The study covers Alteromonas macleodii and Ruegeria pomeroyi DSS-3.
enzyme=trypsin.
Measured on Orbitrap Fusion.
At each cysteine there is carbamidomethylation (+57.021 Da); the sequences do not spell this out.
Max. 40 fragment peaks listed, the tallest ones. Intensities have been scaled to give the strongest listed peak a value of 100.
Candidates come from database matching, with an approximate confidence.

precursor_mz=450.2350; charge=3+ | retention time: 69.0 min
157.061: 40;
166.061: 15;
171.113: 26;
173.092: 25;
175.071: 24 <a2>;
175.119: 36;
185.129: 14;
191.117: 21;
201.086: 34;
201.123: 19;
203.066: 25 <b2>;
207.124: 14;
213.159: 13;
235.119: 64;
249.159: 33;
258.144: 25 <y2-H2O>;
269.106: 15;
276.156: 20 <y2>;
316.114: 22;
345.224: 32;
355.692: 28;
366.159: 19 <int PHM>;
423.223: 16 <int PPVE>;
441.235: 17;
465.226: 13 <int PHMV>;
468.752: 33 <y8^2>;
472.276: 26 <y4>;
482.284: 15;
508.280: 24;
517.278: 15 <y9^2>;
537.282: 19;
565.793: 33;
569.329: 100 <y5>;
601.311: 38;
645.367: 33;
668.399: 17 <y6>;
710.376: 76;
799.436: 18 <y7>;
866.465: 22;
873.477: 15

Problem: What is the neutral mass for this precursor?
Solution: Using (m/z − 1.00728) × 3, the mass is 1347.683 Da.

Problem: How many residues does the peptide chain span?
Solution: A total of 12 residues.

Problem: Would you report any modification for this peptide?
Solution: No, there is none to report.

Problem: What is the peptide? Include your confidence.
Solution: SDLPHMVPPVEK
Estimated probability: 99%

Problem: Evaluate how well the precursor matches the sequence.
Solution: The calculated value is m/z 450.2358, and the resulting error is -1.9 ppm.

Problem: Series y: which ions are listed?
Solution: y2, y4, y5, y6, y7, y8 and y9.